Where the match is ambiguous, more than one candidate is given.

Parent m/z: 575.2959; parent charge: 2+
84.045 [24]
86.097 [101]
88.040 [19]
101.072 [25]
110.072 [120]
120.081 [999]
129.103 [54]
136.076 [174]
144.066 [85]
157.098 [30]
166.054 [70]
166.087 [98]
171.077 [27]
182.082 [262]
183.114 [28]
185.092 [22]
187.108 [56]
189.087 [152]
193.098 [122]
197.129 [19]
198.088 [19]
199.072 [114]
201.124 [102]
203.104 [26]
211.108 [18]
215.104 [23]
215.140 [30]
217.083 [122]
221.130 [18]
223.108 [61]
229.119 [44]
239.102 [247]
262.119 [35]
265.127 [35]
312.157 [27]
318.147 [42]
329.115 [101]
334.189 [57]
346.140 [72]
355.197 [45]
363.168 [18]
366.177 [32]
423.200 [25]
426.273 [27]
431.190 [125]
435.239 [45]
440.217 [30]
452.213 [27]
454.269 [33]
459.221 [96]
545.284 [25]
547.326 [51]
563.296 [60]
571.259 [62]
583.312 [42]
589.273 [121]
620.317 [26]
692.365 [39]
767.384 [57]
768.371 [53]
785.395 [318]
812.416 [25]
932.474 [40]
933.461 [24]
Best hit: EVTQPSLGVGY
Posterior probability: 99%
Monoisotopic mass: 1148.5714 Da
Precursor mass error: +5.1 ppm
Intensity explained: 23%
Cleavages seen: 5 of 10
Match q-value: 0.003
Source protein: 5-hydroxymethyl-dUMP N-hydrolase (DNPH1, O43598)
Residues: 93-103
Species: Homo sapiens
Order not shown by the fragments: E1-V2, T3-Q4, P5-G8
Matched peaks:
- y1, 182.082
- y2, 239.102
- immonium Y, 136.076
- a2, 201.124
- immonium L/I, 86.097
- int(PSLG), 355.197
- b2, 229.119
- y7, 692.365
- int(PSLGV), 454.269
- b4-H2O, 440.217
- b3-H2O, 312.157
- b8, 812.416
- immonium Q, 101.072
- immonium E-H2O, 84.045
- b2-H2O, 211.108

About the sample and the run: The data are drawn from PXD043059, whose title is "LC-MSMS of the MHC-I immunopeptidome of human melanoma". Organism of origin: Homo sapiens. Data were acquired on peptides that had not been treated with a protease. Source instrument: orbitrap.